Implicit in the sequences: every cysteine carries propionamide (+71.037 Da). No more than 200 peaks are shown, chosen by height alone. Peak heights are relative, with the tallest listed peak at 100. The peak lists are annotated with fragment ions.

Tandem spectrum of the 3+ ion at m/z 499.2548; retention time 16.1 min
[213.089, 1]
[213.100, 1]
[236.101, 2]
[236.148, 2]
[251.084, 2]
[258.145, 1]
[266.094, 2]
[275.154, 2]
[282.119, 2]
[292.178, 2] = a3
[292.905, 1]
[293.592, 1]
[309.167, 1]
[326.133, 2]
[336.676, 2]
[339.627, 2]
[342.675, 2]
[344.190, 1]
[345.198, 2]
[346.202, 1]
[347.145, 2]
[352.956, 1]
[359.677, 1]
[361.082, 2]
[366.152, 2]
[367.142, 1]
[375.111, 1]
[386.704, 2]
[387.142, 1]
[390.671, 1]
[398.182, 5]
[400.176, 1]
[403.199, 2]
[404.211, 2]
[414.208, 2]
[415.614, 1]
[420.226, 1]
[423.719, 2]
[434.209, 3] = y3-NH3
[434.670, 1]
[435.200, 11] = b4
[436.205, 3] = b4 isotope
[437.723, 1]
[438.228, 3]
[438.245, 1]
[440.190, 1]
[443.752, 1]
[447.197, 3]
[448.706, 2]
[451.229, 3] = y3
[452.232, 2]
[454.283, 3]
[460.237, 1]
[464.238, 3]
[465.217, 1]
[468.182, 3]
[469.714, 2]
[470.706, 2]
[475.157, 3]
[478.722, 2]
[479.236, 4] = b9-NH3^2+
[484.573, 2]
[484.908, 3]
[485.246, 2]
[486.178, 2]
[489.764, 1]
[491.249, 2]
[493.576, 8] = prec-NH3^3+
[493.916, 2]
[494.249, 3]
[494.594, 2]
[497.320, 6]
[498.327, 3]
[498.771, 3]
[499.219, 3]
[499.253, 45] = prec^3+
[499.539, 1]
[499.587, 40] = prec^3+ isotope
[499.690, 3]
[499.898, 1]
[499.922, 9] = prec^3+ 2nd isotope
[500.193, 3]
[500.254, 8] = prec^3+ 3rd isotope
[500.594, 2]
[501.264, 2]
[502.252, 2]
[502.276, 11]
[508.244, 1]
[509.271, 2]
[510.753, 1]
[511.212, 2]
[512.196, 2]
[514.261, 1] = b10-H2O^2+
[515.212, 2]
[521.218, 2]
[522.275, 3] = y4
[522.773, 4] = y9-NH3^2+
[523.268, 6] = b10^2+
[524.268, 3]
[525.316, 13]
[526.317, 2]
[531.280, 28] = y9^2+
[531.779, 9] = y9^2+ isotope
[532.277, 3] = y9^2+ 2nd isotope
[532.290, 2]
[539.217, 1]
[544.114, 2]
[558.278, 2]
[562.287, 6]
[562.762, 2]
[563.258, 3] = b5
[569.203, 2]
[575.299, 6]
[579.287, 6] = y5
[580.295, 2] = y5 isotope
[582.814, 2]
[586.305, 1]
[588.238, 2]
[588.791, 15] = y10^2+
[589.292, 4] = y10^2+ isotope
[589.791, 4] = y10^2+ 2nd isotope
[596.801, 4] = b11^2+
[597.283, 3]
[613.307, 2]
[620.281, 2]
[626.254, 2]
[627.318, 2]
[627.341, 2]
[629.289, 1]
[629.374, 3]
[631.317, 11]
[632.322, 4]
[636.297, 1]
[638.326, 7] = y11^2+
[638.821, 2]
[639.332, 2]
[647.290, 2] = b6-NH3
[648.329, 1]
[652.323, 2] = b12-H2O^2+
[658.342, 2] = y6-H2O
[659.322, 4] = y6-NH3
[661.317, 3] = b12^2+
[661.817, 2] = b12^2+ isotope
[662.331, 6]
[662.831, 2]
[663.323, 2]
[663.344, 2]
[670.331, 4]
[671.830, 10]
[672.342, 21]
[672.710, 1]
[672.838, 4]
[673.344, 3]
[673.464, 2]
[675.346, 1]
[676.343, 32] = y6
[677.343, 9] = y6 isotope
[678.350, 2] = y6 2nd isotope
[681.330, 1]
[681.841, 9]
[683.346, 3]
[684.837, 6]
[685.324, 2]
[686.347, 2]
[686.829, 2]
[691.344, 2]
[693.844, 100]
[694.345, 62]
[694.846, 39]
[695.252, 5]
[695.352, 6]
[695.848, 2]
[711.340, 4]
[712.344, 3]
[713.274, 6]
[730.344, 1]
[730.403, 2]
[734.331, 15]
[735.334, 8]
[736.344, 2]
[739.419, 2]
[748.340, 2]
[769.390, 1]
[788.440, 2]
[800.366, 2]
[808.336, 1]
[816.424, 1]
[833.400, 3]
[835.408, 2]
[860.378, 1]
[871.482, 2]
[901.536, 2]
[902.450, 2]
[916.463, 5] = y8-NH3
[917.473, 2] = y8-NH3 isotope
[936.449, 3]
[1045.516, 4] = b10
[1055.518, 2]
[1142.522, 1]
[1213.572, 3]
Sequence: HT(-18.01)VDQTRPGAFER, probability 90%
Mods: dehydration on T2
Molecular formula: C64H98N22O20
Monoisotopic mass: 1494.7328 Da
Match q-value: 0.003
Species: Homo sapiens
Precursor neutral mass: 1494.743 Da
Residues whose order the peaks leave open: H1-T2, T6-R7

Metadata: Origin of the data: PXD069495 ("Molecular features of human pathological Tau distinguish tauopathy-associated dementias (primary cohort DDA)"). Sample from Homo sapiens. Experimental condition: material: cerebral cortex; clinical group: chronic traumatic encephalopathy; extract: sarkosyl-insoluble fraction. Proteins were subjected to digestion with trypsin. Measured on timsTOF Pro.